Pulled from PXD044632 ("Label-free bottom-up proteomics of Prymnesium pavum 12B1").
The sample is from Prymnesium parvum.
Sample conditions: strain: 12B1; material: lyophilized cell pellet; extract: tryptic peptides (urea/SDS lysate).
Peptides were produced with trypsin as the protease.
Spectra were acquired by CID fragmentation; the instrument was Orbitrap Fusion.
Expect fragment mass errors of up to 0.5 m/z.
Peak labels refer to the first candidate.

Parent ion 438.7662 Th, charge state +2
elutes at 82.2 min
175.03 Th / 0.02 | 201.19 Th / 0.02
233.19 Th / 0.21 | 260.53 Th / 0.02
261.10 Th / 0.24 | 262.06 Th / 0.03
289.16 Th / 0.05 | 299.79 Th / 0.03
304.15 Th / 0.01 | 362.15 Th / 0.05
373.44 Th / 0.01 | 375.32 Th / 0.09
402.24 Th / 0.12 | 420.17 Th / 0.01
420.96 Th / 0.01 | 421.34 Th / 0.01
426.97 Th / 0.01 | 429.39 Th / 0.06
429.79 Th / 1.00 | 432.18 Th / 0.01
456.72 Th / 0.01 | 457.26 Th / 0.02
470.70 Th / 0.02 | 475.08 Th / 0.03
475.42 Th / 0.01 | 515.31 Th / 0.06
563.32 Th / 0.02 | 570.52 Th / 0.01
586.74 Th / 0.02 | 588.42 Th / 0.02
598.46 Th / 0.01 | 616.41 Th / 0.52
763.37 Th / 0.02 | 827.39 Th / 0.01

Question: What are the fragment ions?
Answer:
  289.16 y2 +NR
  402.24 y3 +L
  515.31 y4 +L
  616.41 y5 +T
  261.10 b2 +LF
  362.15 b3 +T
  475.08 b4 +L
  588.42 b5 +L
  299.79 y5-H2O++
  457.26 b4-H2O
  233.19 a2
  429.79 prec-H2O++

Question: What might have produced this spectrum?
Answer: LFTLLNR
Chance of being right: 99%

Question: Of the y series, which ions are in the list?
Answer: y2, y3, y4 and y5.

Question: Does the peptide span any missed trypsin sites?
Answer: Missed cleavages: none.

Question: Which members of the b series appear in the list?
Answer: b2, b3, b4 and b5.

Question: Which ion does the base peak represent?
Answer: The identity of the m/z 429.79 peak is prec-H2O++: the whole peptide after loss of water.